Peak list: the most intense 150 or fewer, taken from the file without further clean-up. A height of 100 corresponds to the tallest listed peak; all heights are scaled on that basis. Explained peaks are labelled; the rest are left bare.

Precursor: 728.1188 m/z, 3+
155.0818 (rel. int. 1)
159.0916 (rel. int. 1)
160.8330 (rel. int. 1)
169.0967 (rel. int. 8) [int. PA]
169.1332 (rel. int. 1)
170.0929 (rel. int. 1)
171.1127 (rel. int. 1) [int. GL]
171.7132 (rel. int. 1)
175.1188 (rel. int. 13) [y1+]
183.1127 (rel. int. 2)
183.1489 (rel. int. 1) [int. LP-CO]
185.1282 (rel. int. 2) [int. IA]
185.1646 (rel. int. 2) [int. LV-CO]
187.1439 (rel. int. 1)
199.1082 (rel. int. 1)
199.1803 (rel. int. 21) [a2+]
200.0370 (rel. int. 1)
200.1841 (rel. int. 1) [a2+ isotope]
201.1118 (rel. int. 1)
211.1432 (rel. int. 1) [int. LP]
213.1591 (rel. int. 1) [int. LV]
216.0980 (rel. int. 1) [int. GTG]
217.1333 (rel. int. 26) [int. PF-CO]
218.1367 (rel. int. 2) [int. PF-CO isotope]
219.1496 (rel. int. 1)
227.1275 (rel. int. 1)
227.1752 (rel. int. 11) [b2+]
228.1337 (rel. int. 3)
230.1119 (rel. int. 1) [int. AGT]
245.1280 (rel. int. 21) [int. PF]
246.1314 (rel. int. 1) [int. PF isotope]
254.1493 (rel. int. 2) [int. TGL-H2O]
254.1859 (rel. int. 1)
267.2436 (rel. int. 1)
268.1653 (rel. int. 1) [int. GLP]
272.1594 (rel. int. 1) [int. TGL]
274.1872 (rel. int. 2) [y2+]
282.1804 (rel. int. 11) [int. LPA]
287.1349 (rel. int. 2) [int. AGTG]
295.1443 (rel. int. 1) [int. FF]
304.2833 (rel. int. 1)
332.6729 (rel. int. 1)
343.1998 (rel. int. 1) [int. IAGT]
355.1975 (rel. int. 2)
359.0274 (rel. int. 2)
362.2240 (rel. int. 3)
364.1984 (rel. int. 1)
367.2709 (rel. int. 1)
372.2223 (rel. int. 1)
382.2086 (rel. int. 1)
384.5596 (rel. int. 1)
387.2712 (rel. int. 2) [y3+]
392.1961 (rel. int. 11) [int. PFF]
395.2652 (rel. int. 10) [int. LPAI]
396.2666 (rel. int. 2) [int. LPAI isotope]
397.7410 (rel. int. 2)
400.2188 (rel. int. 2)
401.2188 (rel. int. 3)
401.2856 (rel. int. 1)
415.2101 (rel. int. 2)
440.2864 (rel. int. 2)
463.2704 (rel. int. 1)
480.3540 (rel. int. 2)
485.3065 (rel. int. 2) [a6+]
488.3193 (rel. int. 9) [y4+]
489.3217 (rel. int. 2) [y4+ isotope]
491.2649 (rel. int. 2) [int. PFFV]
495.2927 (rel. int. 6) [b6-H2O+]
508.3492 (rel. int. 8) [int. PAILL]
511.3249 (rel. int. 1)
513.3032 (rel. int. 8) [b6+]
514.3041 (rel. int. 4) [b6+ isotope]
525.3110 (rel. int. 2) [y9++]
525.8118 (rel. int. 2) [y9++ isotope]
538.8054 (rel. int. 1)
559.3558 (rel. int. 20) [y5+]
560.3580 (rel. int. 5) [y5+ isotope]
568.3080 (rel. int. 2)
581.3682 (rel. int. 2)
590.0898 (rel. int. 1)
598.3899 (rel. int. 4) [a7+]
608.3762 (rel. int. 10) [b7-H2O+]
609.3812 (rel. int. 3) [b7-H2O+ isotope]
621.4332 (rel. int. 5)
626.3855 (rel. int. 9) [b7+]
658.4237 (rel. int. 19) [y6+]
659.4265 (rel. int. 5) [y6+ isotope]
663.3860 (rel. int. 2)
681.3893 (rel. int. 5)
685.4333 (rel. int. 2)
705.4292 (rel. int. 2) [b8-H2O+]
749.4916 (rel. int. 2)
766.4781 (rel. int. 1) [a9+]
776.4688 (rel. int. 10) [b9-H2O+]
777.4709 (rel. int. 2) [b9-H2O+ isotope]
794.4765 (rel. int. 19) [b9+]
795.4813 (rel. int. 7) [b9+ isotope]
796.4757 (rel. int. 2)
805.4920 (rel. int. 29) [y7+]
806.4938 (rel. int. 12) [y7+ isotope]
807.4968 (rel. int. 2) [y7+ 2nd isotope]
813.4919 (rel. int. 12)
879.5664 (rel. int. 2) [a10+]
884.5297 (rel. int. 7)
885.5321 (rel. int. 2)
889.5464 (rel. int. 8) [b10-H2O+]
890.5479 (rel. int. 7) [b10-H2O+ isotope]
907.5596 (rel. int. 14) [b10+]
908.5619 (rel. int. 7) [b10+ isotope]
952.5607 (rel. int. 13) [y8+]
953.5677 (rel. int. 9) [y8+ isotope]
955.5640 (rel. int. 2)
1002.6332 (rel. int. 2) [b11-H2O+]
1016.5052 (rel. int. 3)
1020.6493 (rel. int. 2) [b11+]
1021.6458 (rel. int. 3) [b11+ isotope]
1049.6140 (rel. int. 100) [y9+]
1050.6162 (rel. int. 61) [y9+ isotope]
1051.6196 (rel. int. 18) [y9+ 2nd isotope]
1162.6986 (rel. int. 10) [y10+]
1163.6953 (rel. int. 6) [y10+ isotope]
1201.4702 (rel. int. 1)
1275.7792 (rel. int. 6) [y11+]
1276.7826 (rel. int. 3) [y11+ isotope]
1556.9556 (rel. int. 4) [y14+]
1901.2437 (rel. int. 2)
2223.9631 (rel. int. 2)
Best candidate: LIAGTGLPAILLPFFVATLVR, probability 99%
Mods: none
Mass error: +2.6 ppm

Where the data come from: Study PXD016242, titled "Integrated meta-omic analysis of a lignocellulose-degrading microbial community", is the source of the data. Conditions of this sample: organism: SEM1b microbial consortium (Ruminiclostridium thermocellum, Coprothermobacter proteolyticus, Methanothermobacter thermautotrophicus and others); material: cells from culture; medium: spruce cellulose medium; time: 13 h. The digest was prepared with trypsin. Setup: Q Exactive, HCD.